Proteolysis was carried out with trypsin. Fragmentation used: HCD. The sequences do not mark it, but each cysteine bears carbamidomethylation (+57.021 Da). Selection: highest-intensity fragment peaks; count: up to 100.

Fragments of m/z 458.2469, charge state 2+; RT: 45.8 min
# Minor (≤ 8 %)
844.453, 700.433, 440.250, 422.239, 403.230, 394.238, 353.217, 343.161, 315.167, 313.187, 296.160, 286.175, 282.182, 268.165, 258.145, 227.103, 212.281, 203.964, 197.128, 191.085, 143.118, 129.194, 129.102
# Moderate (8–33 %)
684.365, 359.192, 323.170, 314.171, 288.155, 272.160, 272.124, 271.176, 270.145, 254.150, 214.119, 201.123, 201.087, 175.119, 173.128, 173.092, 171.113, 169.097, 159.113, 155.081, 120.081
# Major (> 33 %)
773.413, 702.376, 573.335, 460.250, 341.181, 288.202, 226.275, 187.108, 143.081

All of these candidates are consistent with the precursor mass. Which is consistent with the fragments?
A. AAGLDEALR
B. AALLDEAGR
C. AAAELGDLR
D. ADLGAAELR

Best fit: C
b and y ions matched to peaks: 6 for A, 5 for B, 11 for C and 3 for D.

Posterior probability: 99%
Peak assignments: 143.081: b2; 288.202: y2; 773.413: y7; 573.335: y5; 702.376: y6; 460.250: y4; 173.092: int. AE-CO; 201.087: int. AE; 214.119: b3; 175.119: y1; 272.124: int. AAE; 271.176: y2-NH3; 684.365: y6-H2O; 171.113: int. LG; 314.171: int. AEL; 343.161: b4; 844.453: y8; 143.118: int. LG-CO; 315.167: a4; 403.230: y3; 296.160: int. AEL-H2O